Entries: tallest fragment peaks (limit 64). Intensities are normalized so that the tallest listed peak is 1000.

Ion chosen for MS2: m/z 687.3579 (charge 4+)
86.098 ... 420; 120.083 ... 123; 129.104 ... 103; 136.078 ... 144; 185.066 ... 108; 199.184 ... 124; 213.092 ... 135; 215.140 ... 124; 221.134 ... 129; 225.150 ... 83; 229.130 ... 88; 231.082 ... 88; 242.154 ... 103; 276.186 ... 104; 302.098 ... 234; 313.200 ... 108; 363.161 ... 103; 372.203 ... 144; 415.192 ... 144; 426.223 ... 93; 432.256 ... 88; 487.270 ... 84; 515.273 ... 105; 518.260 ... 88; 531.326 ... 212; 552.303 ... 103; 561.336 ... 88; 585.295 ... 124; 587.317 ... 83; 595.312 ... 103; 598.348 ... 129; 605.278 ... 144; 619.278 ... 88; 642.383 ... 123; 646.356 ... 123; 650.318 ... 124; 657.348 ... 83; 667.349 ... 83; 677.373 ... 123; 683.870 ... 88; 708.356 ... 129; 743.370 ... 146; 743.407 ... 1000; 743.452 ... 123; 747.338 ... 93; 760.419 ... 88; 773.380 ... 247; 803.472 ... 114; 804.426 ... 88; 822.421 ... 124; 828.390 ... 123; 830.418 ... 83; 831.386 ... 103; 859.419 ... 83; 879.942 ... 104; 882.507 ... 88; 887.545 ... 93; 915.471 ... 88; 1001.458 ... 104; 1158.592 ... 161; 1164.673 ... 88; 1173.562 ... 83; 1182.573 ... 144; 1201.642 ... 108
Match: EQLYQAIFHAVDQYLALPDVSLGR 60%
Annotation:
y7: 743.407
imm(L/I): 86.098
y5: 531.326
y7²⁺: 372.203
imm(Y): 136.078
b12²⁺: 708.356
imm(F): 120.083
y6: 646.356
y4: 432.256

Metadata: Taxon: Homo sapiens. Shotgun proteome profiling of a human induced pluripotent stem cell line using a long monolithic silica C18 column without prefractionation. Replicate injections were measured to build a protein database; no experimental comparison is designed. The proteins had been digested by trypsin. The mass spectrometer was TripleTOF 5600.